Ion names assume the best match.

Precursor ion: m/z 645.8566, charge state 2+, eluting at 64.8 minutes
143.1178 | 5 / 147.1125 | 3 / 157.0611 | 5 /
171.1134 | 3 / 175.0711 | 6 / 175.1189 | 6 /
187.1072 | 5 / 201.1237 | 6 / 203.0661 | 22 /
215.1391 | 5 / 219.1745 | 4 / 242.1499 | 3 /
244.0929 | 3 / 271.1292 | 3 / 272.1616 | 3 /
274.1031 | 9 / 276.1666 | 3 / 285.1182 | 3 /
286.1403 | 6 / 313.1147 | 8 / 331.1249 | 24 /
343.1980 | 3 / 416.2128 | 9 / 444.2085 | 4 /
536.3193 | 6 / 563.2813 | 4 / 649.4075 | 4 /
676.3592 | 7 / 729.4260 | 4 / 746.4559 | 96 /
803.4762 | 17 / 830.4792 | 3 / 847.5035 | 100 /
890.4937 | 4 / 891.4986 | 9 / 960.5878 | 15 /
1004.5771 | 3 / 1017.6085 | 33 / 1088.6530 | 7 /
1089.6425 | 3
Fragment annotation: 175.1189 y1 +R | 276.1666 y2 +T | 536.3193 y4 +FL | 649.4075 y5 +L | 746.4559 y6 +P | 847.5035 y7 +T | 960.5878 y8 +I | 1017.6085 y9 +G | 1088.6530 y10 +A | 203.0661 b2 +SD | 274.1031 b3 +A | 331.1249 b4 +G | 444.2085 b5 +I | 729.4260 y6-NH3 | 830.4792 y7-NH3 | 313.1147 b4-H2O | 175.0711 a2 | 416.2128 a5 | 143.1178 internal GI-CO | 171.1134 internal GI | 215.1391 internal IT | 242.1499 internal AGI | 244.0929 internal DAG | 272.1616 internal GIT | 343.1980 internal AGIT
Putative peptide: SDAGITPLFLTR (99%)
PTMs: none | Molecular formula: C58H95N15O18 | Theoretical neutral mass: 1289.6980 Da | Error: +0.5 ppm | Backbone bonds with an ion: 9 of 11 | Protein: Collagen alpha-3(VI) chain (COL6A3, P12111) | Taxon: Homo sapiens | Precursor neutral mass: 1289.699 Da | Termini: one end was not made by the enzyme

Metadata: Material from Homo sapiens was analysed. The sample: material: laser-microdissected glomeruli (FFPE kidney biopsy); clinical group: dense deposit disease. Enzyme: trypsin.